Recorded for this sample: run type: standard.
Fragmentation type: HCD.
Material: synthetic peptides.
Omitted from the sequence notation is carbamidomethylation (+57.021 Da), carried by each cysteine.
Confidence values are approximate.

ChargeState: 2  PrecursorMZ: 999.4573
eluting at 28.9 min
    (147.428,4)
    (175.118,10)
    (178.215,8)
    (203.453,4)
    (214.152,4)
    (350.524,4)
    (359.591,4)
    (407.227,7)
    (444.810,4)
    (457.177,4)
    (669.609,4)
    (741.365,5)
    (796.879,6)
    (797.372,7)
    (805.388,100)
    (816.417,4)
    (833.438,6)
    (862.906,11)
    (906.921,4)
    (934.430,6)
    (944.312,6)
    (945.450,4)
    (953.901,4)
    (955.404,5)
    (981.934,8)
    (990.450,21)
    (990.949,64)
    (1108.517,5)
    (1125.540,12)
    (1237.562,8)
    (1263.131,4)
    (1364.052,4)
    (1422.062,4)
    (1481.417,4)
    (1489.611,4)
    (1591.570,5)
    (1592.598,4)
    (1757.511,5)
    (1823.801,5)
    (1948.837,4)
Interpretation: WSDQNIEYEYQNPRR
ID confidence: 90%
Lower-ranked matches: -
Mods: none
Precursor error: -1.4 ppm
Bonds covered: 6 of 14
Fragment ions:
  175.118 y(1)
  833.438 y(6)
  1125.540 y(8)
  741.365 y(11)²⁺
  805.388 y(12)²⁺
  862.906 y(13)²⁺
  1823.801 b(14)
  816.417 y(6)-NH3
  945.450 y(7)-NH3
  1108.517 y(8)-NH3
  1237.562 y(9)-NH3
  796.879 y(12)-NH3²⁺
  990.450 precursor-H2O²⁺
  990.949 precursor-NH3²⁺